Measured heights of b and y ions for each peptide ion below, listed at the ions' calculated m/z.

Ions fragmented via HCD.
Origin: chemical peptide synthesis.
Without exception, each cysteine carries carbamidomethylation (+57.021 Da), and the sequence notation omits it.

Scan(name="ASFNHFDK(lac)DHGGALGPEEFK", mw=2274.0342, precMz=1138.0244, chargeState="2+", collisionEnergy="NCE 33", ms2=[(706.341, 999, "y6"), (649.319, 574, "y5"), (1004.505, 528, "y10"), (557.247, 522, "b5"), (1141.564, 516, "y11"), (1134.485, 491, "b9"), (704.315, 344, "b6"), (294.181, 339, "y2"), (819.425, 328, "y7"), (991.437, 321, "b18++"), (1456.624, 312, "b13"), (819.342, 289, "b7"), (1571.734, 281, "y14"), (728.816, 274, "b13++"), (1569.708, 264, "b14"), (1718.802, 257, "y15"), (947.483, 215, "y9"), (423.224, 214, "y3"), (1271.544, 214, "b10"), (693.297, 204, "b12++"), (928.434, 204, "y16++"), (147.113, 197, "y1"), (1019.458, 185, "b8"), (785.358, 181, "b14++"), (1626.729, 179, "b15"), (1256.591, 170, "y12"), (1385.587, 169, "b12"), (985.456, 167, "y17++"), (890.462, 166, "y8"), (813.868, 138, "b15++"), (926.916, 116, "b17++"), (1328.565, 111, "b11"), (420.188, 97, "b4"), (1064.972, 71, "b19++"), (1058.990, 65, "y18++"), (552.266, 63, "y4"), (859.905, 41, "y15++")])

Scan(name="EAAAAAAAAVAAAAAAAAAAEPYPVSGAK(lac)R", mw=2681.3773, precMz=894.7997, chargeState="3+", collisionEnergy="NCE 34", ms2=[(414.198, 999, "b5"), (485.235, 759, "b6"), (343.161, 599, "b4"), (556.273, 441, "b7"), (272.124, 154, "b3"), (175.119, 138, "y1"), (375.235, 126, "y2"), (627.310, 53, "b8"), (201.087, 31, "b2"), (698.347, 18, "b9")])

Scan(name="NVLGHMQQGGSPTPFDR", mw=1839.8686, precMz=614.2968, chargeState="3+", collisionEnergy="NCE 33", ms2=[(534.267, 999, "y4"), (732.367, 924, "y6"), (175.119, 527, "y1"), (933.442, 424, "y9"), (214.119, 389, "b2"), (635.315, 186, "y5"), (876.421, 181, "y8"), (1061.501, 178, "y10"), (1189.560, 174, "y11"), (814.386, 169, "y15++"), (819.400, 168, "y7"), (1320.600, 157, "y12"), (366.687, 145, "y6++"), (267.637, 132, "y4++"), (780.382, 126, "b7"), (729.333, 118, "y13++"), (521.283, 108, "b5"), (437.214, 85, "y3"), (652.324, 74, "b6"), (1109.516, 73, "b11"), (908.441, 69, "b8"), (1022.484, 57, "b10"), (410.203, 51, "y7++"), (327.203, 50, "b3"), (757.844, 50, "y14++"), (290.146, 33, "y2"), (318.161, 28, "y5++"), (965.462, 26, "b9"), (390.695, 21, "b7++")])

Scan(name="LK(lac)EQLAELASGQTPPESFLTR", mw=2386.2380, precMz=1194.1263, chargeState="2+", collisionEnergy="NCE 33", ms2=[(946.499, 999, "y8"), (1319.659, 526, "y12"), (1390.696, 449, "y13"), (1232.627, 303, "y11"), (314.207, 287, "b2"), (1503.780, 255, "y14"), (1047.547, 235, "y9"), (1632.823, 207, "y15"), (1703.860, 189, "y16"), (623.351, 179, "y5"), (443.250, 174, "b3"), (571.309, 170, "b4"), (175.119, 125, "y1"), (849.446, 118, "y7"), (884.472, 111, "b7"), (684.393, 85, "b5"), (1175.605, 78, "y10"), (389.251, 60, "y3"), (755.430, 58, "b6"), (1816.944, 51, "y17"), (1068.594, 38, "b9"), (276.167, 36, "y2"), (536.319, 34, "y4"), (752.394, 27, "y6"), (997.556, 25, "b8")])

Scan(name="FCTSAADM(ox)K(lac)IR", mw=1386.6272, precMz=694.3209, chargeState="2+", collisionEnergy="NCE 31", ms2=[(175.119, 999, "y1"), (1080.535, 737, "y9"), (979.488, 429, "y8"), (821.419, 415, "y6"), (750.381, 323, "y5"), (892.456, 269, "y7"), (635.354, 170, "y4"), (288.203, 115, "y2"), (488.319, 81, "y3"), (411.213, 46, "y6++"), (446.731, 27, "y7++"), (1240.566, 8, "y10"), (409.154, 4, "b3")])

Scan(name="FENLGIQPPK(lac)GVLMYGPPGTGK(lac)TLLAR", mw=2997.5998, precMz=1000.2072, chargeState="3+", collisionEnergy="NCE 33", ms2=[(591.846, 999, "y11++"), (1182.684, 759, "y11"), (1239.706, 733, "y12"), (1099.106, 577, "y20++"), (1085.631, 518, "y10"), (1402.769, 401, "y13"), (543.319, 294, "y10++"), (175.119, 223, "y1"), (802.409, 160, "b7"), (391.161, 158, "b3"), (988.579, 151, "y9"), (1533.809, 138, "y14"), (277.118, 114, "b2"), (830.509, 110, "y7"), (674.351, 102, "b6"), (1050.580, 92, "y19++"), (1253.652, 85, "b11"), (561.267, 76, "b5"), (1352.721, 73, "b12"), (246.156, 72, "y2"), (504.245, 66, "b4"), (1646.893, 58, "y15"), (620.356, 45, "y12++"), (1759.909, 44, "b15"), (931.557, 43, "y8"), (1213.625, 40, "b22++"), (1465.805, 40, "b13"), (359.240, 35, "y3"), (899.462, 34, "b8"), (472.324, 32, "y4")])

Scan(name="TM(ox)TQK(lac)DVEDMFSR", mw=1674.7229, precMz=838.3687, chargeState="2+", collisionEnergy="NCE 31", ms2=[(249.090, 999, "b2"), (540.260, 922, "y4"), (998.425, 868, "y8"), (784.329, 823, "y6"), (175.119, 607, "y1"), (1198.541, 595, "y9"), (883.398, 533, "y7"), (262.151, 468, "y2"), (1427.647, 455, "y11"), (1326.599, 406, "y10"), (655.287, 400, "y5"), (478.197, 242, "b4"), (350.138, 222, "b3"), (599.774, 95, "y9++"), (714.327, 38, "y11++"), (634.263, 31, "b10++"), (793.340, 24, "b6"), (892.408, 16, "b7")])

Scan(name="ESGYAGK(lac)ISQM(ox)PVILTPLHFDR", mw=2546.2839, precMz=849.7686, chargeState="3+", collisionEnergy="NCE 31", ms2=[(784.410, 999, "y6"), (1307.747, 793, "y11"), (998.542, 713, "y8"), (175.119, 542, "y1"), (885.458, 501, "y7"), (1111.626, 441, "y9"), (437.214, 282, "y3"), (443.233, 244, "y7++"), (274.103, 186, "b3"), (574.273, 162, "y4"), (508.204, 162, "b5"), (835.440, 160, "y14++"), (392.709, 150, "y6++"), (1056.070, 149, "y18++"), (1240.551, 136, "b11"), (654.377, 126, "y11++"), (891.982, 124, "y15++"), (217.082, 121, "b2"), (765.341, 115, "b7"), (727.895, 111, "y12++"), (290.146, 95, "y2"), (878.425, 94, "b8"), (1020.551, 88, "y17++"), (287.640, 79, "y4++"), (1093.516, 67, "b10"), (565.225, 59, "b6"), (1669.873, 58, "y14"), (1210.694, 57, "y10"), (556.317, 56, "y9++"), (992.040, 49, "y16++"), (1137.601, 38, "y19++"), (483.232, 36, "b9++"), (791.924, 35, "y13++"), (620.779, 29, "b11++"), (1166.112, 27, "y20++"), (1209.628, 19, "y21++"), (1454.782, 17, "y12"), (439.716, 17, "b8++"), (1582.841, 10, "y13"), (965.457, 9, "b9"), (219.111, 8, "y3++"), (499.775, 8, "y8++"), (775.382, 7, "b14++")])

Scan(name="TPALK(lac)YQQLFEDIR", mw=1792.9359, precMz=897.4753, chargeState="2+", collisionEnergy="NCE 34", ms2=[(288.203, 999, "y2"), (1211.605, 963, "y9"), (270.145, 671, "b3"), (1411.722, 537, "y10"), (1048.542, 437, "y8"), (199.108, 348, "b2"), (175.119, 248, "y1"), (920.484, 239, "y7"), (1524.806, 214, "y11"), (383.229, 214, "b4"), (679.341, 186, "y5"), (792.425, 171, "y6"), (1595.843, 159, "y12"), (583.345, 148, "b5"), (403.230, 110, "y3"), (532.273, 85, "y4"), (746.408, 37, "b6"), (846.951, 36, "y13++"), (874.467, 35, "b7"), (1002.525, 31, "b8")])

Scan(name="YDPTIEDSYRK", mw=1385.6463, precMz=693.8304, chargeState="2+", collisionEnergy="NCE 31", ms2=[(554.785, 999, "y9++"), (797.379, 335, "y6"), (1108.563, 276, "y9"), (910.463, 233, "y7"), (279.098, 179, "b2"), (553.309, 170, "y4"), (1011.511, 144, "y8"), (612.299, 139, "y10++"), (147.113, 134, "y1"), (668.336, 134, "y5"), (477.198, 86, "b4"), (455.735, 67, "y7++"), (399.193, 64, "y6++"), (506.259, 45, "y8++"), (1223.590, 18, "y10"), (303.214, 16, "y2"), (376.150, 16, "b3"), (466.277, 15, "y3"), (620.778, 12, "b10++"), (590.282, 11, "b5"), (719.325, 8, "b6"), (1084.447, 5, "b9"), (334.672, 2, "y5++")])

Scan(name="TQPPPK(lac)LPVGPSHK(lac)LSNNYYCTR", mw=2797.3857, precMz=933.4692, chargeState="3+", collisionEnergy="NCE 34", ms2=[(230.114, 999, "b2"), (175.119, 544, "y1"), (1768.807, 150, "y14"), (884.907, 91, "y14++"), (276.167, 74, "y2"), (327.166, 67, "b3"), (904.999, 54, "b16++"), (424.219, 29, "b4"), (436.197, 28, "y3")])